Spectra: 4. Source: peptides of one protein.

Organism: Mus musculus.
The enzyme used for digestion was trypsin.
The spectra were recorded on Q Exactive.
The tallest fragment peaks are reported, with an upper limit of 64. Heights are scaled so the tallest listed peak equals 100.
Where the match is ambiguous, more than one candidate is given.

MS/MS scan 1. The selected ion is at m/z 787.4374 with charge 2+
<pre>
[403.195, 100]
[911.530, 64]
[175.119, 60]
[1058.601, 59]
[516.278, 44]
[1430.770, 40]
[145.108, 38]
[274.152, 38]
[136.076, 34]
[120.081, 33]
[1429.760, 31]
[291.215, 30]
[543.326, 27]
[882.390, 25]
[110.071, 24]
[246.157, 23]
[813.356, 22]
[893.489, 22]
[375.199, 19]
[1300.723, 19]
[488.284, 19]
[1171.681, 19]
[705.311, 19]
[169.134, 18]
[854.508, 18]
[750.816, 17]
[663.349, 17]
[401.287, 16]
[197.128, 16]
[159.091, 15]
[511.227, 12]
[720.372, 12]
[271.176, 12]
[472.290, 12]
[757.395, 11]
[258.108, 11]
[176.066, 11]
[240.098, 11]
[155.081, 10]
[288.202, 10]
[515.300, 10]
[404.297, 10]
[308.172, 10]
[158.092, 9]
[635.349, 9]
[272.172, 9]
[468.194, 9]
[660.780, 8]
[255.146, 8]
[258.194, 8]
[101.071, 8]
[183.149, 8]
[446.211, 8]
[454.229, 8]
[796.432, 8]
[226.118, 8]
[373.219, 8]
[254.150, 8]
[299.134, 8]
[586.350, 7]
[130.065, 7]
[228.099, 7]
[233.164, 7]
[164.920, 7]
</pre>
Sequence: (itraq4)-EEIFGPVQEILR (99%)
Annotation:
  403.195 b2
  911.530 y8
  175.119 y1
  1058.601 y9
  516.278 b3
  145.108 tag ion
  274.152 b1
  120.081 imm F
  246.157 a1
  375.199 a2
  1300.723 y11
  488.284 a3
  1171.681 y10
  169.134 internal PV-CO
  854.508 y7
  663.349 b4
  401.287 y3
  197.128 internal PV
  720.372 b5
  271.176 y2-NH3
  258.108 internal QE
  240.098 internal QE-H2O
  155.081 internal GP
  288.202 y2
  158.092 y1-NH3
  635.349 a4
  101.071 imm Q
  454.229 internal PVQE
  254.150 internal GPV
  586.350 y10 2+

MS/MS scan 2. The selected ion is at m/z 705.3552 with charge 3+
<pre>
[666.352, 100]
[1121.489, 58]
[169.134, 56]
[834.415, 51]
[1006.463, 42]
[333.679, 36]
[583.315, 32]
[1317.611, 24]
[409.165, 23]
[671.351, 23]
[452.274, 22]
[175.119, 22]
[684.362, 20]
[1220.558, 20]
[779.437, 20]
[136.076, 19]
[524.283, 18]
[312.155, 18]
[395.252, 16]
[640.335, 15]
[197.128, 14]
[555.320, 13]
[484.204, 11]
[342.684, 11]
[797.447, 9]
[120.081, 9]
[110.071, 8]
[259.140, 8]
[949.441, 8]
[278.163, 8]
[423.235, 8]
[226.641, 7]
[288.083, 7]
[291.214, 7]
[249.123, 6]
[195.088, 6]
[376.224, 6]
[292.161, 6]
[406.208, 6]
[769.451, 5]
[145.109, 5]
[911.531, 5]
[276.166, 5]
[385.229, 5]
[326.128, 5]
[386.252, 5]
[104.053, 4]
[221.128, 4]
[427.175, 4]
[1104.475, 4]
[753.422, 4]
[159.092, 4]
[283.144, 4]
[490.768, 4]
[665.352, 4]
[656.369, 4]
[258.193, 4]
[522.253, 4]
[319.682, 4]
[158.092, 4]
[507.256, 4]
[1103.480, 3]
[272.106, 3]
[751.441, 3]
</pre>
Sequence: (itraq4)-IHGMTIPVDGDYFTFTR (99%)
Annotation:
  666.352 b5-H2O
  1121.489 y9
  169.134 internal PV-CO
  834.415 y6
  1006.463 y8
  333.679 b5-H2O 2+
  583.315 b4
  1317.611 y11
  671.351 y5
  452.274 b3
  175.119 y1
  684.362 b5
  1220.558 y10
  779.437 b6-H2O
  136.076 imm Y
  524.283 y4
  312.155 internal PVD
  395.252 b2
  197.128 internal PV
  555.320 a4
  484.204 internal PVDGD
  342.684 b5 2+
  797.447 b6
  120.081 imm F
  110.071 imm H
  259.140 y2-NH3
  949.441 y7
  423.235 y3
  226.641 b3 2+
  288.083 internal DGD
  249.123 internal FT
  195.088 internal HG
  292.161 b4 2+
  406.208 y3-NH3
  769.451 a6
  145.109 tag ion
  276.166 y2
  326.128 internal HGM
  104.053 imm M
  221.128 internal FT-CO
  427.175 internal HGMT
  1104.475 y9-H2O isotope
  656.369 a5
  258.193 b1
  158.092 y1-NH3
  507.256 y4-NH3
  1103.480 y9-H2O

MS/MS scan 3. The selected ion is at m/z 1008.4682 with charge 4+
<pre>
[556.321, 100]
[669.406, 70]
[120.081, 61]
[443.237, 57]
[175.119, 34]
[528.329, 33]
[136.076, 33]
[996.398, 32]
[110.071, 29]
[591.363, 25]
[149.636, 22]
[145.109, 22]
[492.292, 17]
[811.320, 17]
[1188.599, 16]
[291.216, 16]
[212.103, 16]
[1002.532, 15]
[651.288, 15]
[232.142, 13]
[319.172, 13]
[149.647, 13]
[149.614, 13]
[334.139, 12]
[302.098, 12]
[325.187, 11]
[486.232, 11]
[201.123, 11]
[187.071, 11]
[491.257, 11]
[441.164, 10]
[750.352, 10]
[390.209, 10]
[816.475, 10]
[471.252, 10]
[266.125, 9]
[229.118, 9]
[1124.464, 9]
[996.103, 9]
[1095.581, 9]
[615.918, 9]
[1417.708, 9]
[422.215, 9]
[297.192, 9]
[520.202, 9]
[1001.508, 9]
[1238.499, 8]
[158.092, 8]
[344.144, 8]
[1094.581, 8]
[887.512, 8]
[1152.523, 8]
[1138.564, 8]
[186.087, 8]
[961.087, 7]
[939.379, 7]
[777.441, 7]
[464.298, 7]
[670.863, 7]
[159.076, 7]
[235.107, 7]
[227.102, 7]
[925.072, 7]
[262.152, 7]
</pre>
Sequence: (itraq4)-SPNIIFADADLDYAVEQAHQGVFFNQGQC(cam)C(cam)TAGSR (99%)
Annotation:
  556.321 b4
  669.406 b5
  120.081 imm F
  443.237 b3
  175.119 y1
  528.329 a4
  136.076 imm Y
  996.398 y9
  110.071 imm H
  145.109 tag ion
  811.320 y7
  1188.599 b10
  212.103 internal PN
  1002.532 b8
  651.288 y6
  232.142 b1
  319.172 y3
  334.139 internal FAD
  302.098 internal DAD
  325.187 internal PNI
  201.123 internal DL-CO
  187.071 internal AD
  491.257 y5
  390.209 y4
  816.475 b6
  266.125 internal HQ
  229.118 internal DL
  1124.464 y10
  422.215 internal HQGV
  1238.499 y11
  158.092 y1-NH3
  344.144 internal DLD
  887.512 b7
  186.087 internal QG
  939.379 y8
  159.076 internal AD-CO
  235.107 internal YA
  262.152 y2

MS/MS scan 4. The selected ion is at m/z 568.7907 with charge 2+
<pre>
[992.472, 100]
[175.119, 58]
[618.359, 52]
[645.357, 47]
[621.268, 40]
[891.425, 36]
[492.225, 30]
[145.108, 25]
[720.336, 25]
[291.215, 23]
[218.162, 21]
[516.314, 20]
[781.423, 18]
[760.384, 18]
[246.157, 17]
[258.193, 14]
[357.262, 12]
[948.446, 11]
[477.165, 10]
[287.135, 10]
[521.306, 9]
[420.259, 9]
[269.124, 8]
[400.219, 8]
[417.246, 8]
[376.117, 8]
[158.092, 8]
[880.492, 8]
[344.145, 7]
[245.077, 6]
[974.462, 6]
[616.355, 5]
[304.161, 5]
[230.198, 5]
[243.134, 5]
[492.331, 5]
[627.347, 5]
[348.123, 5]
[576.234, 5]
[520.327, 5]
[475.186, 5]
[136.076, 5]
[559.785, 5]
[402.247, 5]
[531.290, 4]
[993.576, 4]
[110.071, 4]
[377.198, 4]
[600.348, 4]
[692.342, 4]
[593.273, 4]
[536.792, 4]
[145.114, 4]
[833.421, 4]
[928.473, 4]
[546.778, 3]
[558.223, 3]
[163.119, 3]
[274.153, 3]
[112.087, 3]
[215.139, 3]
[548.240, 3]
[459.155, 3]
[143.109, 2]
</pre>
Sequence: (itraq4)-TMDEVIER (99%)
Annotation:
  175.119 y1
  645.357 y5
  621.268 b4
  891.425 y7
  492.225 b3
  145.108 tag ion
  720.336 b5
  218.162 a1
  516.314 y4
  760.384 y6
  246.157 b1
  287.135 y2-NH3
  400.219 y3-NH3
  417.246 y3
  376.117 internal MDE
  158.092 y1-NH3
  344.145 internal DEV
  245.077 internal DE
  304.161 y2
  243.134 internal IE
  627.347 y5-H2O
  475.186 internal MDEV
  559.785 p-H2O 2+
  377.198 b2
  692.342 a5
  593.273 a4
  833.421 b6
  112.087 imm R-NH3
  215.139 internal IE-CO

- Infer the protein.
  Retinal dehydrogenase 2 (Aldh1a2, Q62148).

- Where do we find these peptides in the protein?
  IHGMTIPVDGDYFTFTR (157-173), SPNIIFADADLDYAVEQAHQGVFFNQGQCCTAGSR (291-325), EEIFGPVQEILR (416-427), TMDEVIER (430-437).

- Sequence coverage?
  Of the 518 residues in the protein, the peptides cover 72, or 14%.